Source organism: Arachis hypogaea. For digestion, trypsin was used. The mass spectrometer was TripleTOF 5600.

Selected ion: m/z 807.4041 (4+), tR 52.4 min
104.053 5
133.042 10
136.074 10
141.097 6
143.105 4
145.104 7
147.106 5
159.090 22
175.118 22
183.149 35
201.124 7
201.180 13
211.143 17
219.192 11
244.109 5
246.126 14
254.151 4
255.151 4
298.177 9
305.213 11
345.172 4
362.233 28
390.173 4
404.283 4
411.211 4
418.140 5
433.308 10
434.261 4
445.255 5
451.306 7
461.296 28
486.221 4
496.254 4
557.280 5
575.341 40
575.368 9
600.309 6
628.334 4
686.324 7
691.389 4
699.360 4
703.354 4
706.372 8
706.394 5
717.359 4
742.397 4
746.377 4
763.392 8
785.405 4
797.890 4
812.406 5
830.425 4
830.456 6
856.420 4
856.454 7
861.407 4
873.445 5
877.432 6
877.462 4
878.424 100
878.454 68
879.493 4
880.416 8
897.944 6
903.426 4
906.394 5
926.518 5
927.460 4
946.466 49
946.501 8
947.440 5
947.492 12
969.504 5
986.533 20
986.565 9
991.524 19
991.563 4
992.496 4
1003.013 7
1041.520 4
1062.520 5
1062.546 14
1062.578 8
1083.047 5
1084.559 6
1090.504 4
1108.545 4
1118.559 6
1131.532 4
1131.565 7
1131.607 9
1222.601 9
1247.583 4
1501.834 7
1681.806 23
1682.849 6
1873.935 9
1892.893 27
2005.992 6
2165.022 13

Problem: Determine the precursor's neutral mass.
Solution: Neutral mass = 4 × (m/z − 1.00728) = 3225.587 Da.

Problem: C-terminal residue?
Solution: R, that is, arginine.

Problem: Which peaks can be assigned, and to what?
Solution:
104.053 imm M
133.042 imm C(cam)
136.074 imm Y
159.090 imm W
175.118 y1
183.149 int. LP-CO
201.124 int. IS
211.143 int. LP
244.109 int. GW
298.177 int. PIS
305.213 cleaved tag
362.233 b1
418.140 int. NMGD
433.308 a2
445.255 y3
461.296 b2
557.280 y4-NH3
575.341 b3
686.324 y5-NH3
703.354 y5
706.394 b4
746.377 b5-NH3
763.392 b5
785.405 y6-NH3
797.890 y13++
856.420 y7-NH3
861.407 b6-NH3
873.445 y7
878.424 b6
897.944 y15++
946.466 y16++
969.504 y8-NH3
986.533 y8
991.524 b7
1003.013 y17++
1062.546 b8
1083.047 y18++
1084.559 y9-NH3
1118.559 y19++
1222.601 b9
1247.583 y10-NH3
1681.806 y14
1873.935 y16-H2O
2165.022 y18

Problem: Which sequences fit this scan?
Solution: [+304.2054]-GVNMGDLAC[+57.0215]LPISSGWYDLAVEENRR (0.99)

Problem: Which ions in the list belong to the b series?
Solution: b1, b2, b3, b4, b5, b6, b7, b8 and b9.

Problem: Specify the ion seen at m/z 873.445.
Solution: The ion y7 gives the peak at m/z 873.445; it corresponds to the last 7 residues (AVEENRR), charge 1+.